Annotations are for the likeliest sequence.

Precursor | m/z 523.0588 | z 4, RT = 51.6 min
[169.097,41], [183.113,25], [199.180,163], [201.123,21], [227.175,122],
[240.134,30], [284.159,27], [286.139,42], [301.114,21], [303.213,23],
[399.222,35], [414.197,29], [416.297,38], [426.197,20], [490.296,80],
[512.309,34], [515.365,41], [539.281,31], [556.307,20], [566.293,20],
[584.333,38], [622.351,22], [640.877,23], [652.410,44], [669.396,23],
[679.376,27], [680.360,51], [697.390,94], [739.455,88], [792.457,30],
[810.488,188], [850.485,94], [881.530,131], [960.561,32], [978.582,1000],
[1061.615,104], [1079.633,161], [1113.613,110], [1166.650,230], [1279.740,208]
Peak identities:
- y9, 978.582
- a2, 199.180
- y10, 1079.633
- y8, 881.530
- b2, 227.175
- y10-H2O, 1061.615
- b7, 697.390
- y6, 739.455
- b7-NH3, 680.360
- DGI internal, 286.139
- PA internal, 169.097
- y4, 515.365
- y3, 416.297
- DGIL internal, 399.222
- PAA internal, 240.134
- b8-H2O, 792.457
- IGQD internal, 414.197
- b7-H2O, 679.376
- LS-H2O internal, 183.113
- y2, 303.213
- a7, 669.396
- b6-H2O, 622.351
- LS internal, 201.123
- GQD internal, 301.114
Best hit: LLIGQDGILSTPAASHVIRK (confidence 99%)
Molecular formula: C93H161N27O27; Cleavages seen: 9 of 19; Protein match: Phosphoglucomutase (SMACR_04221, A0A8S8ZTC5); Location: 83-102; Species: Sordaria macrospora; Neutral mass: 2088.206 Da; Stretches of unproven order: I3-G7, I8-S10, S15-H16, R19-K20

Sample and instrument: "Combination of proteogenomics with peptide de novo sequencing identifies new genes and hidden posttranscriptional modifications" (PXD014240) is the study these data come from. Organism of origin: Sordaria macrospora. The sample: strain: R19027 (wild type); genotype: wild type; genome: PRJNA391581; material: mycelium; time: 7 days; medium: BMM liquid medium; method: trypsin digestion, pH 8. The proteins had been digested by trypsin.